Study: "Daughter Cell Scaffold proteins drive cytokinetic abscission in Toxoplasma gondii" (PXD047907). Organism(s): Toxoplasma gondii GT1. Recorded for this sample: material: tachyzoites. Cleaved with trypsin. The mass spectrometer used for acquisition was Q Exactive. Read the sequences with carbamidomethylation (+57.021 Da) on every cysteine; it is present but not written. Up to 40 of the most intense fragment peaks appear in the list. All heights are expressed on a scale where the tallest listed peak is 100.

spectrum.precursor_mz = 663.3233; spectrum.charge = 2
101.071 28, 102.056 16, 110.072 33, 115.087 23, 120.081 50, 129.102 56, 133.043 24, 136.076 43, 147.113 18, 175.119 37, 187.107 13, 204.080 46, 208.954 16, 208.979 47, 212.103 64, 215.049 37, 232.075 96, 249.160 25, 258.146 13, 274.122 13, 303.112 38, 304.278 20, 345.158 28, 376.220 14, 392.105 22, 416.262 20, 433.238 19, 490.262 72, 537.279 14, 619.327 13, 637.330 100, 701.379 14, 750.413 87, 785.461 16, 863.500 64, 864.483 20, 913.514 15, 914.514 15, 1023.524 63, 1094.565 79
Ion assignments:
imm. Q: 101.071
imm. F: 120.081
y1-H2O: 129.102
imm. C(cam): 133.043
y1: 147.113
a2: 204.080
b2: 232.075
y2-NH3: 258.146
int. CL: 274.122
b3: 303.112
int. ACL: 345.158
y3: 376.220
int. CAC: 392.105
y4: 433.238
y5: 490.262
y6-H2O: 619.327
y6: 637.330
y7: 750.413
y8: 863.500
y9: 1023.524
y10: 1094.565
Sequences that fit:
1) ACACLLFGGTQK - very strong
PTMs: only the fixed ones
Cleavages seen: 9 of 11
Protein: DNA helicase (TGGT1_243920, A0A125YSK7)
Organism: Toxoplasma gondii
Observed mass: 1324.632 Da
Residues the ladder does not order: A1-C2, T10-Q11